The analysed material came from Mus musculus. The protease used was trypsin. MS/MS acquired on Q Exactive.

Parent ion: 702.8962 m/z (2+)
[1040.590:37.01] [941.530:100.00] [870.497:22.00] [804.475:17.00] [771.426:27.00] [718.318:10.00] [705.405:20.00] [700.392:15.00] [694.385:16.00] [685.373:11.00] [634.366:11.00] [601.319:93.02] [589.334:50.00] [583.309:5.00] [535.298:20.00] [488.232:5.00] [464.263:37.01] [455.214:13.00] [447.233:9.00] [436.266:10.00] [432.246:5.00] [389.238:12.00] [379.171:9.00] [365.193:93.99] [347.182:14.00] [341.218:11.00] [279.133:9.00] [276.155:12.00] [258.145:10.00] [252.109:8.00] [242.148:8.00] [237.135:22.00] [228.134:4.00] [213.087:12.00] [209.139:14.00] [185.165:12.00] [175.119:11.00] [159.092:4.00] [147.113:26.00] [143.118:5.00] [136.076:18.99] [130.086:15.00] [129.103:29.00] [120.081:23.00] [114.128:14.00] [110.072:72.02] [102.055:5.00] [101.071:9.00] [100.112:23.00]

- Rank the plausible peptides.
  1. LNHVAVAVPDLEK: secure

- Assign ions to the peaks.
  102.055 [Imm-E] | 110.072 [Imm-H] | 129.103 [y1-H2O] | 130.086 [y1-NH3] | 147.113 [y1] | 209.139 [int HV-CO] | 213.087 [int PD] | 228.134 [b2] | 237.135 [int HV] | 242.148 [int AVA] | 252.109 [int NH] | 258.145 [y2-H2O] | 276.155 [y2] | 341.218 [int VAVA] | 347.182 [b3-H2O] | 365.193 [b3] | 389.238 [y3] | 436.266 [a4] | 447.233 [b4-NH3] | 455.214 [int PDLE] | 464.263 [b4] | 535.298 [b5] | 583.309 [y5-H2O] | 589.334 [y11 2+] | 601.319 [y5] | 634.366 [b6] | 694.385 [precursor-NH3 2+] | 700.392 [y6] | 705.405 [b7] | 771.426 [y7] | 804.475 [b8] | 870.497 [y8] | 941.530 [y9] | 1040.590 [y10]